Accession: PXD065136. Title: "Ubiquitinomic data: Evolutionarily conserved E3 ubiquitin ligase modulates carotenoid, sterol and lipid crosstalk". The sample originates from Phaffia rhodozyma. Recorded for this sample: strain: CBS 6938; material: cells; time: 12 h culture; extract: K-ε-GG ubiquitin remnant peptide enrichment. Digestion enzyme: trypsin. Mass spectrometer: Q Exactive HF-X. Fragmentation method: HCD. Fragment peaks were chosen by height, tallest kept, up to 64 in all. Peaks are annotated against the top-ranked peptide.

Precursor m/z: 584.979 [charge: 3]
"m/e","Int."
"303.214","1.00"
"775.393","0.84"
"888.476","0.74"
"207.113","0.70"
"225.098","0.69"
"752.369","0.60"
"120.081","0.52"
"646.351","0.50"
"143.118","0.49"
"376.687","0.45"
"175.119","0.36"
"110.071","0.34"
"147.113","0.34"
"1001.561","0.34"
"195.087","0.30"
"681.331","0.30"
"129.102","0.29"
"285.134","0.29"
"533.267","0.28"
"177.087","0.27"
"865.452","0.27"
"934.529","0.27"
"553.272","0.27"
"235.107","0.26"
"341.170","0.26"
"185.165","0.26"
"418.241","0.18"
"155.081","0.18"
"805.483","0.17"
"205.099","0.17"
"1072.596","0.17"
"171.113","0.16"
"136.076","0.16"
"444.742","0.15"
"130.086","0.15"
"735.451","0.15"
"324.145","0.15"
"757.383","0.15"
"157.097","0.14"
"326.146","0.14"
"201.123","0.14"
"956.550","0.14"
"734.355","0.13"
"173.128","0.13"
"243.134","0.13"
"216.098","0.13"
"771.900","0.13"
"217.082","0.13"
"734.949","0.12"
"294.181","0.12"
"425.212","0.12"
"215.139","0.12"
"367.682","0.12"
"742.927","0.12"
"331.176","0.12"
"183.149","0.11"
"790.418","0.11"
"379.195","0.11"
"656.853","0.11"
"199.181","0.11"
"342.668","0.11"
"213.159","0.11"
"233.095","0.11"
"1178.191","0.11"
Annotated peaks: 175.119 (y1 +R), 303.214 (y2 +K), 418.241 (y3 +D), 533.267 (y4 +D), 646.351 (y5 +L), 775.393 (y6 +E), 888.476 (y7 +L), 444.742 (y7++), 1001.561 (y8 +L), 1072.596 (y9 +A), 225.098 (b2 +SH), 326.146 (b3 +T), 425.212 (b4 +V), 553.272 (b5 +Q), 681.331 (b6 +Q), 341.170 (b6++), 752.369 (b7 +A), 376.687 (b7++), 865.452 (b8 +L), 757.383 (y6-H2O), 379.195 (y6-H2O++), 734.355 (b7-H2O), 367.682 (b7-H2O++), 173.128 (internal TV-CO), 201.123 (internal TV), 215.139 (internal LE-CO), 243.134 (internal LE), 110.071 (H immonium)
Suggested sequence: SHTVQQALLELDDKR, near certain, 99%
PTMs: none
Backbone bonds with an ion: 13 of 14
Species: Phaffia rhodozyma